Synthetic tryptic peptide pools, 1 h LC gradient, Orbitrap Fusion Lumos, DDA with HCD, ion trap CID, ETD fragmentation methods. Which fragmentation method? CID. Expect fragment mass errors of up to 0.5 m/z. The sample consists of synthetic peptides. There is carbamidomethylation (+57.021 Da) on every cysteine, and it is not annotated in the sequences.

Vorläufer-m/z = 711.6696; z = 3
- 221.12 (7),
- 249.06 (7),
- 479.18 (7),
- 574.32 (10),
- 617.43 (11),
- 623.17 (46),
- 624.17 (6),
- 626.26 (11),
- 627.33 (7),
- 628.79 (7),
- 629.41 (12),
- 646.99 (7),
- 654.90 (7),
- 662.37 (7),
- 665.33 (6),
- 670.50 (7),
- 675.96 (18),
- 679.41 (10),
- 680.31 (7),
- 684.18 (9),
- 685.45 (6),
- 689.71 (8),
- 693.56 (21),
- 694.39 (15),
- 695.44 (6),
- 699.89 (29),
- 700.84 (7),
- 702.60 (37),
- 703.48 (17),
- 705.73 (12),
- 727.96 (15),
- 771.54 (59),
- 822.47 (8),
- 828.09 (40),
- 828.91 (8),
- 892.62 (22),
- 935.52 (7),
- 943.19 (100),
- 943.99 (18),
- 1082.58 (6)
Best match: TFTELSNENSALHEVYAHA (confidence 90%)
Modifications: none
Chemical formula: C93H137N25O33
Calculated monoisotopic mass: 2131.9811 Da
Error: +2.8 ppm
Share of listed intensity explained: 53%
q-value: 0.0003
Specificity: one end was not made by the enzyme
Order not shown by the fragments: T1-F2, N7-A19
Identified fragments:
221.12 a2
249.06 b2
479.18 b4
574.32 b5-18
623.17 y17-18^3+
629.41 y17^3+
679.41 b6
705.73 parent-18^3+
727.96 y13^2+
771.54 y14^2+
828.09 y15^2+
892.62 y16^2+
943.19 y17^2+